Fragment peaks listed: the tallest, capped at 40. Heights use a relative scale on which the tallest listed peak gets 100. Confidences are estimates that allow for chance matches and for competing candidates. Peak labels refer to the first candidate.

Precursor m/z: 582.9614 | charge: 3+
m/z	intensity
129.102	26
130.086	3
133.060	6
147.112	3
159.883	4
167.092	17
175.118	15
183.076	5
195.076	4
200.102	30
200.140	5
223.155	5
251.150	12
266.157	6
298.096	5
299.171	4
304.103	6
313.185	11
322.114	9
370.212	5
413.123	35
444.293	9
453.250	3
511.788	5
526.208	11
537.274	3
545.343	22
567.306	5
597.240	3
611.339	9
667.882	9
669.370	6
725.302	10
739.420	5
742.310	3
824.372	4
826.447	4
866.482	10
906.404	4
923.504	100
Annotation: y1+ at 175.118; int(AQ) at 200.102; int(HL-CO) at 223.155; int(HL) at 251.150; int(C[+57.0215]H) at 298.096; int(AQV) at 299.171; int(LAQ) at 313.185; y6++ at 370.212; b3+ at 413.123; y4+ at 444.293; y8-H2O++ at 453.250; y9++ at 511.788; b4+ at 526.208; y5+ at 545.343; y10-NH3++ at 567.306; b5+ at 597.240; y11++ at 611.339; y12++ at 667.882; b6+ at 725.302; y6+ at 739.420; b7+ at 824.372; y7+ at 826.447; y8+ at 923.504
Top hit: DC[+57.0215]HLAQVPSH[+57.0215]TVVAR (90%)
Chemical formula: C73H119N25O23S | Calculated monoisotopic mass: 1745.8631 Da | Explained intensity: 73% | Bond coverage: 10 of 14 | Organism: Homo sapiens | Neutral mass: 1745.862 Da | Order not shown by the fragments: D1-H3, V12-A14

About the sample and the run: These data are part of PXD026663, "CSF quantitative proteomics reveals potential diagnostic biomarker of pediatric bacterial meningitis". Sampled organism(s): Homo sapiens. Experimental condition: material: cerebrospinal fluid. Digested with trypsin. What were the spectra measured on? Q Exactive. Where isotope peaks gave a fragment's charge, it was converted to its singly charged m/z.